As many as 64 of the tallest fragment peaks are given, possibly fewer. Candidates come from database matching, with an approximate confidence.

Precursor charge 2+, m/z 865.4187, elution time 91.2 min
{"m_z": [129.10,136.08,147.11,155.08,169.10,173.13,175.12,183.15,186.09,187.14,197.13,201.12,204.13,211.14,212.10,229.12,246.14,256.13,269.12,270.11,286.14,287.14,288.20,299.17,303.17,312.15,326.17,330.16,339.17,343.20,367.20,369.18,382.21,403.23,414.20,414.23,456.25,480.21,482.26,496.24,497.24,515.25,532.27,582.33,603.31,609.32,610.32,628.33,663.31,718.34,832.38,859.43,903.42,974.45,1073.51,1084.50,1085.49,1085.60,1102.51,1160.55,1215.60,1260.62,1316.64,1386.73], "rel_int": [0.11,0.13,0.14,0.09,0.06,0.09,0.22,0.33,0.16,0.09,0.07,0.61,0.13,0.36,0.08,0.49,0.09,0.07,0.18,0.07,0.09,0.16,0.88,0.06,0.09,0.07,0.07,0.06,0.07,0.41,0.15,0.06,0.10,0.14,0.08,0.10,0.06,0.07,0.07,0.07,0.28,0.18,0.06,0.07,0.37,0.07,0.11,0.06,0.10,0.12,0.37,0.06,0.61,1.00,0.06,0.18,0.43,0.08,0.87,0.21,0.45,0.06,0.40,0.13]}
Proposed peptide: DLGQTIQAANDAEDLR
ID confidence: 99%
Runners-up: none
Calculated mass: 1728.8279 Da | Error: -2.9 ppm | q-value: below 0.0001 | Organism: Dicentrarchus labrax | Order not fixed by the main ion series: D1-L2
Fragment annotation:
ion	m/z
y1	175.12
int GQ	186.09
a2	201.12
b2	229.12
int GQT-H2O	269.12
b3	286.14
int GQT	287.14
y2	288.20
int LGQ	299.17
int QTI	343.20
y3	403.23
b4	414.20
int TIQA	414.23
b5-H2O	497.24
b5	515.25
y4	532.27
y5	603.31
b6-H2O	610.32
b6	628.33
y6	718.34
y7	832.38
y8	903.42
y9	974.45
y10-H2O	1084.50
y10-NH3	1085.49
y10	1102.51
y11	1215.60
y12	1316.64

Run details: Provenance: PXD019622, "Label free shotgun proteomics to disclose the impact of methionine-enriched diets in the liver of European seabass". Origin (species): Dicentrarchus labrax. Sample details: material: liver; time: 85 days of feeding. Cleavage enzyme: trypsin. MS/MS acquired on Q Exactive.